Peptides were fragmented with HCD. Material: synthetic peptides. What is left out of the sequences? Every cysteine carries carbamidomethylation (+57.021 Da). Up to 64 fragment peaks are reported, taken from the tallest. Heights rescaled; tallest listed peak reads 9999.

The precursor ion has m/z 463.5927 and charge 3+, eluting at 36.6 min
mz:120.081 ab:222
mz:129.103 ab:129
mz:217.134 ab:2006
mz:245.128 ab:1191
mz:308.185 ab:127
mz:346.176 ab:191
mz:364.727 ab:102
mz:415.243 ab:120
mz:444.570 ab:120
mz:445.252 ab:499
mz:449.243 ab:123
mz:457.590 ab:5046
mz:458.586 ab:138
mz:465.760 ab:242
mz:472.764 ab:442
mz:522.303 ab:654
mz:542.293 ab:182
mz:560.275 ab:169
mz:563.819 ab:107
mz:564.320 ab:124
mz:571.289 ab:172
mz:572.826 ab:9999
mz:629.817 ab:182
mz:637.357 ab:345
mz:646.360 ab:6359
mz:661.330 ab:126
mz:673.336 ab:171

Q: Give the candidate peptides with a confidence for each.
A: PFTLRITDNVGR (confident, 99%)

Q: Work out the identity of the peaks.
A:
572.826,y10^2
646.360,y11^2
457.590,precursor-18^3
217.134,a2
245.128,b2
522.303,y9^2
445.252,y4
472.764,b8^2
637.357,y11-18^2
465.760,y8^2
120.081,F immonium
346.176,b3
560.275,y5
308.185,b5^2
661.330,y6
564.320,y10-18^2 M+1
563.819,y10-18^2
364.727,b6^2